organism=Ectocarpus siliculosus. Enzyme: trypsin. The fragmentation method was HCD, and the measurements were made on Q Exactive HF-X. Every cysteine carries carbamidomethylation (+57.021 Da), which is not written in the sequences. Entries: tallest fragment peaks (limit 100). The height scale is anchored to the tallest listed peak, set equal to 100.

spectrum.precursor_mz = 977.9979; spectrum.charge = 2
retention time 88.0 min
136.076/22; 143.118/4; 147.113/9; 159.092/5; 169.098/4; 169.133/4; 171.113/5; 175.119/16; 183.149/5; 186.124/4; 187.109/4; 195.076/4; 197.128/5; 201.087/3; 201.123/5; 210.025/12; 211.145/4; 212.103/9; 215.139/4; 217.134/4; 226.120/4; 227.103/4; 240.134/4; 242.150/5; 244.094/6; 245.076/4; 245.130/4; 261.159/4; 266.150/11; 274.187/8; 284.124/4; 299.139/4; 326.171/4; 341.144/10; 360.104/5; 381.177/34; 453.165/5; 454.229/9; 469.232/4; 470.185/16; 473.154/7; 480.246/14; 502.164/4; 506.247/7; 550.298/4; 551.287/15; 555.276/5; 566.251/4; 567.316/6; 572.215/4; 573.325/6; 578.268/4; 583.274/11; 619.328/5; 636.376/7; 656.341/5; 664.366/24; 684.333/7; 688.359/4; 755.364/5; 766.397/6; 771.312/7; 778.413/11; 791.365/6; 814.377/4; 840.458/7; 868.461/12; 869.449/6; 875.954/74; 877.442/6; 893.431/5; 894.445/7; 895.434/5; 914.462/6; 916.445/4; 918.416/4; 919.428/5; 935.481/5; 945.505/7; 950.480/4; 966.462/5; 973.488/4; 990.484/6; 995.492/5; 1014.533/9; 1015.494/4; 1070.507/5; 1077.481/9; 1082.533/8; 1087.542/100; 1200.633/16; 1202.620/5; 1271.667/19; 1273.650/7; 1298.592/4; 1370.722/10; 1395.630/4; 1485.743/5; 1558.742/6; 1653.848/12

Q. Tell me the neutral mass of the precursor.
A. The calculation (m/z − 1.00728) × 2 returns 1953.981 Da.

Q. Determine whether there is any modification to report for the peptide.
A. No reportable modification.

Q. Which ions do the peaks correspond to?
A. 175.12 (y1 +R); 274.19 (y2 +V); 550.30 (y4 +FE); 778.41 (y6 +VE); 893.43 (y7 +D); 990.48 (y8 +P); 1087.54 (y9 +P); 1200.63 (y10 +L); 1271.67 (y11 +A); 1370.72 (y12 +V); 1485.74 (y13 +D); 1653.85 (y15 +PA); 875.95 (y16++ +P); 684.33 (b7); 755.36 (b8 +A); 868.46 (b9 +L); 1070.51 (y9-NH3); 656.34 (a7); 840.46 (a9); 266.15 (int(PPA)); 284.12 (int(PAD)); 381.18 (int(PPAD)); 454.23 (int(PADVA)); 480.25 (int(PPADV)); 567.32 (int(PADVAL))

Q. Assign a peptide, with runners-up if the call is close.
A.
  GFPPADVALPPDVEFEVR | near certain, 99%